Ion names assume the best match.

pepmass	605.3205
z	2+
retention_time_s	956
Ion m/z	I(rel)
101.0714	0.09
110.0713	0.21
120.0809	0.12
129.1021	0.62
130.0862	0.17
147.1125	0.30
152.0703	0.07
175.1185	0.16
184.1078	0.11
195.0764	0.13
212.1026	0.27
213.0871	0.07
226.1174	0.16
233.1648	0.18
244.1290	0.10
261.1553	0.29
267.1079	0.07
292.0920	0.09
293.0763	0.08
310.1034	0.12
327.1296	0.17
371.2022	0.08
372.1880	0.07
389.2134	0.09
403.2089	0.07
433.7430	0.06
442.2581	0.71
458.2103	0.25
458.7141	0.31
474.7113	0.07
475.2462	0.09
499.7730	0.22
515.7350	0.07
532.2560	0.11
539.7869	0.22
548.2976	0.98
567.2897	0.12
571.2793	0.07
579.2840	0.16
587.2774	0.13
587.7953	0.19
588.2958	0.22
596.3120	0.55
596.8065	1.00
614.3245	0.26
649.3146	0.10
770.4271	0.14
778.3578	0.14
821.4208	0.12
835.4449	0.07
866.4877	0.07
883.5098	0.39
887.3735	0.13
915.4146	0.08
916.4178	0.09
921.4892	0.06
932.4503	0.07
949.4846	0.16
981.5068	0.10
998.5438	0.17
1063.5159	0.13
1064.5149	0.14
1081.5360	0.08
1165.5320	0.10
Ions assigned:
147.1125  y_1
261.1553  y_2
389.2134  y_3
614.3245  y_5
770.4271  y_6
883.5098  y_7
442.2581  y_7²⁺
998.5438  y_8
499.7730  y_8²⁺
548.2976  y_9²⁺
212.1026  b_2
327.1296  b_3
596.3120  b_5
821.4208  b_7
949.4846  b_8
475.2462  b_8²⁺
129.1021  y_1-H2O
130.0862  y_1-NH3
244.1290  y_2-NH3
371.2022  y_3-H2O
372.1880  y_3-NH3
866.4877  y_7-NH3
433.7430  y_7-NH3²⁺
981.5068  y_8-NH3
539.7869  y_9-NH3²⁺
195.0764  b_2-NH3
310.1034  b_3-NH3
579.2840  b_5-NH3
932.4503  b_8-NH3
184.1078  a_2
921.4892  a_8
596.8065  parent-NH3²⁺
213.0871  int. PD
226.1174  int. PQ
101.0714  Q immonium
Peptide: NPDLRPQQNK
Confidence: secure
PTMs: none
Elemental formula: C50H84N18O17
Mass error: +0.2 ppm
Explained intensity: 70%
Precursor neutral mass: 1208.626 Da

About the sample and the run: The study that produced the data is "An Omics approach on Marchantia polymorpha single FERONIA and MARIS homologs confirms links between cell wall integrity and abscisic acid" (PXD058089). In terms of species, the sample is from Marchantia polymorpha. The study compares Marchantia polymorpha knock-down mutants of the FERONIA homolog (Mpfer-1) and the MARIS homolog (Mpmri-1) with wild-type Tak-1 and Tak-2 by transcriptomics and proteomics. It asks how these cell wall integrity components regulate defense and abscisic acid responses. Conditions of this sample: run type: fraction series; material: thallus with rhizoids; pooled conditions: Tak-1, Tak-2, Mpfer-1, Mpmri-1; extract: strong cation exchange fractionation; fraction: SCX fraction 8. Proteolysis: trypsin. Acquisition: HCD on Q Exactive Plus.